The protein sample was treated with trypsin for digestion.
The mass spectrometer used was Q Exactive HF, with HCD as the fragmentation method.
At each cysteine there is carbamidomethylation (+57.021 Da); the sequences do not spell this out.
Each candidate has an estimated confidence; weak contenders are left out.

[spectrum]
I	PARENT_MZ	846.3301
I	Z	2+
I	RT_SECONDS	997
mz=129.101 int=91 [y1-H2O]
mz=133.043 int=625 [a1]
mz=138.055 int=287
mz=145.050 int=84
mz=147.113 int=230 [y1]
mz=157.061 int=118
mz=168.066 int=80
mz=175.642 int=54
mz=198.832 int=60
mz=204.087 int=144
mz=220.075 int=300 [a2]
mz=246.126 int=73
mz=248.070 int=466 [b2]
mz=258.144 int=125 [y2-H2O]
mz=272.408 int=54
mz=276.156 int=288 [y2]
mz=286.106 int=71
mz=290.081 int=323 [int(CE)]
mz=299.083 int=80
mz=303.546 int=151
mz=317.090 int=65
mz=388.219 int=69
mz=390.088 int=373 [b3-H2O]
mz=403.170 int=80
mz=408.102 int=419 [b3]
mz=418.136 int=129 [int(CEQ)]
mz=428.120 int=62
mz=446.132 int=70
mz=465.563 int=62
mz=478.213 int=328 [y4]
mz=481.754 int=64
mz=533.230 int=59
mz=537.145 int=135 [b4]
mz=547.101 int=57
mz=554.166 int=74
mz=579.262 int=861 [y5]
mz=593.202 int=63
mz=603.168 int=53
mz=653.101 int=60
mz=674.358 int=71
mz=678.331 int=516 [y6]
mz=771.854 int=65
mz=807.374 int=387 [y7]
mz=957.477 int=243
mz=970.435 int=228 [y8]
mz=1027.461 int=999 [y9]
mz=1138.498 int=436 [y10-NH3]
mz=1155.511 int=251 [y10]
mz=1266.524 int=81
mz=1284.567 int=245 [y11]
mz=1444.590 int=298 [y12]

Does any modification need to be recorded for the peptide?
No reportable modification.

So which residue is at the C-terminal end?
That is lysine (K).

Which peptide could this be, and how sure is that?
CSCEQGYEVTSDEK
P(correct): 99%

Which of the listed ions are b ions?
b2, b3 and b4.

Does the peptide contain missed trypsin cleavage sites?
Zero missed sites.

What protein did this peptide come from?
Latent-transforming growth factor beta-binding protein 2 (LTBP2, Q14767), residues 1034 to 1047.

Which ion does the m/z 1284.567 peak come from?
Assignment for m/z 1284.567: y11, i.e. the last 11 residues (EQGYEVTSDEK), charge 1+.